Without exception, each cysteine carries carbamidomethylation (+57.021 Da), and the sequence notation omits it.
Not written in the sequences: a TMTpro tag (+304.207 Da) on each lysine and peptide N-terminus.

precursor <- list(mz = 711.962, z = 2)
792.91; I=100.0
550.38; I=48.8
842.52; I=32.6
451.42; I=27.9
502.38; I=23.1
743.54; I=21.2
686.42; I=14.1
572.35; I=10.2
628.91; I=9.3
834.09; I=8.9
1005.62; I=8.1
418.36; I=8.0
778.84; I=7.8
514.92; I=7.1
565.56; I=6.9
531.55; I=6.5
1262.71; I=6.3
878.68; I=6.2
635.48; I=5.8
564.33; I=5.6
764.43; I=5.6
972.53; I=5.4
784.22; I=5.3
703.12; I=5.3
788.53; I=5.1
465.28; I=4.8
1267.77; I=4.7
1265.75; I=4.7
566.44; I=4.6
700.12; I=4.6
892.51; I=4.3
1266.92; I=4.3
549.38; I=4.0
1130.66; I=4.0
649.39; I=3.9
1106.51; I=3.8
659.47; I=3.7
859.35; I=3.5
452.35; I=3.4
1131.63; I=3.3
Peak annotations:
| m/z | ion |
|---|---|
| 842.52 | b5-NH3 |
| 451.42 | y1 |
| 1005.62 | y6 |
| 418.36 | b1 |
| 531.55 | b2 |
| 635.48 | y3 |
| 564.33 | y2 |
| 764.43 | y4 |
| 972.53 | b6 |
| 703.12 | prec-H2O^2+ |
| 788.53 | b4 |
| 892.51 | y5 |
| 659.47 | b3 |
| 452.35 | y1 isotope |
Sequence: LLQEALK 0.98
Modifications: only the fixed ones | Molecular formula: C53[13C]14H117N11[15N]4O17 | Monoisotopic mass: 1421.9103 Da | Intensity explained: 28% | Source protein: Surfeit locus protein 6 (SURF6, O75683) | Protein positions: 288-294 | Protein's organism: Homo sapiens | Residues whose order the peaks leave open: none

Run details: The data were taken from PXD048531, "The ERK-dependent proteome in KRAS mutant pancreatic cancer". The sample derives from Homo sapiens. The sample: material: cultured cells; health: pancreatic ductal adenocarcinoma (KRAS mutant); extract: total peptides (global proteome); multiplexed conditions: SCH772984 1 uM vs vehicle (DMSO), 1 h and 24 h; fraction: 16. Digestion was done with trypsin. The peptide ions were fragmented by CID; the mass spectrometer was Orbitrap Fusion Lumos. Low-resolution MS/MS; allow 0.5 m/z on fragment masses.